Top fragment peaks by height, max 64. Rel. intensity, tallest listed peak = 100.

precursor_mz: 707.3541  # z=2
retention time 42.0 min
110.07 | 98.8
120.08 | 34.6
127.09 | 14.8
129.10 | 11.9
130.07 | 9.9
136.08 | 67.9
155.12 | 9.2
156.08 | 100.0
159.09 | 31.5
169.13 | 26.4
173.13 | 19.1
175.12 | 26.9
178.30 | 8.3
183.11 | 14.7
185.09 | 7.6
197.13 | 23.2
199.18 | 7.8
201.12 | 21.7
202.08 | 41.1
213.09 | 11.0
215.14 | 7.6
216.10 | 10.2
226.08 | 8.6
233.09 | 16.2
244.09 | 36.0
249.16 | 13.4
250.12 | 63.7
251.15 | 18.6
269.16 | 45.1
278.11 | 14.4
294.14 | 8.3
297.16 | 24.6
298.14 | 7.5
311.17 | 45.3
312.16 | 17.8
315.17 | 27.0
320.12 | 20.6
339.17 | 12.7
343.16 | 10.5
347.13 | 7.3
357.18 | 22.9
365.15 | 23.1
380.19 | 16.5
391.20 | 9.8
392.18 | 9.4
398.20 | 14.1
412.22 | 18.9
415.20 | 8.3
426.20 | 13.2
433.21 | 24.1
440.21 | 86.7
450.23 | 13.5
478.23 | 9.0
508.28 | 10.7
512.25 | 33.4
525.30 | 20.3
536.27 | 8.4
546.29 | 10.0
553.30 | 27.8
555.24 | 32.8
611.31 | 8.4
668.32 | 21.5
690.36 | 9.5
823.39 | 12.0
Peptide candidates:
* LSNYLDPVNELH (prob. 99%)
PTMs: none | Share of listed intensity explained: 58% | Bond coverage: 9 of 11 | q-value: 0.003 | Measured neutral mass: 1412.694 Da | Cleavage: one end was not made by the enzyme | Order taken from the database: L1-S2, D6-P7
Peak labels:
mz,ion
156.08,y1
269.16,y2
398.20,y3
512.25,y4
611.31,y5
823.39,y7
201.12,b2
315.17,b3
478.23,b4
251.15,y2-H2O
380.19,y3-H2O
690.36,y6-H2O
183.11,b2-H2O
297.16,b3-H2O
298.14,b3-NH3
173.13,a2
450.23,a4
311.17,int PVN
312.16,int DPV
339.17,int NEL-H2O
343.16,int VNE
347.13,int SNY-H2O
357.18,int NEL
365.15,int SNY
391.20,int NYL
392.18,int YLD
426.20,int DPVN
440.21,int PVNE
553.30,int PVNEL
110.07,immonium H
136.08,immonium Y

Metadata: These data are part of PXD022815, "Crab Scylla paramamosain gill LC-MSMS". Source organism: Scylla paramamosain. Peptides were produced with trypsin as the protease. How were the spectra acquired? On Orbitrap Fusion Lumos, using HCD.